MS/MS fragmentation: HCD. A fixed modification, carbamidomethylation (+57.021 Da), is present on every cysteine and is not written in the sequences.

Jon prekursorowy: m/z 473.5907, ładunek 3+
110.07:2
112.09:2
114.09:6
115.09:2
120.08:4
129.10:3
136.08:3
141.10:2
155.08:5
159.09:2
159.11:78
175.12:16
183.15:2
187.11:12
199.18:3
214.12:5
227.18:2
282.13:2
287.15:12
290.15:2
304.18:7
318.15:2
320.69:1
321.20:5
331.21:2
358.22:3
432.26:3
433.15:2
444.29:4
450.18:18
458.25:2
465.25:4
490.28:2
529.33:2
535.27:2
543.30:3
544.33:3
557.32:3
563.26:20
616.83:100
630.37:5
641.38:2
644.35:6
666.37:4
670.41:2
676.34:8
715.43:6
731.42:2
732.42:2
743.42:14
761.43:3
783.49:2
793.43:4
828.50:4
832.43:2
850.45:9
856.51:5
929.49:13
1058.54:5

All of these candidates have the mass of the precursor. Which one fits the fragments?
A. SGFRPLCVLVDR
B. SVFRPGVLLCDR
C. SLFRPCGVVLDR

B, that is, SVFRPGVLLCDR. Counting the matched b and y ions gives 3 for A, 17 for B and 4 for C.

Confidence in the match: secure, 99%
Ion assignments: 616.83 [y10++], 159.11 [a2], 563.26 [y4], 450.18 [y3], 175.12 [y1], 743.42 [b7], 929.49 [y8], 187.11 [b2], 676.34 [y5], 304.18 [internal-FR], 715.43 [a7], 644.35 [b6], 856.51 [b8], 155.08 [internal-PG], 120.08 [F immonium], 666.37 [y11++], 465.25 [y8++], 828.50 [a8], 543.30 [y9++], 199.18 [internal-LL-CO], 282.13 [y4++], 290.15 [y2], 433.15 [y3-NH3], 490.28 [b4], 458.25 [internal-FRPG], 227.18 [internal-LL], 112.09 [R-NH3 immonium], 832.43 [y7]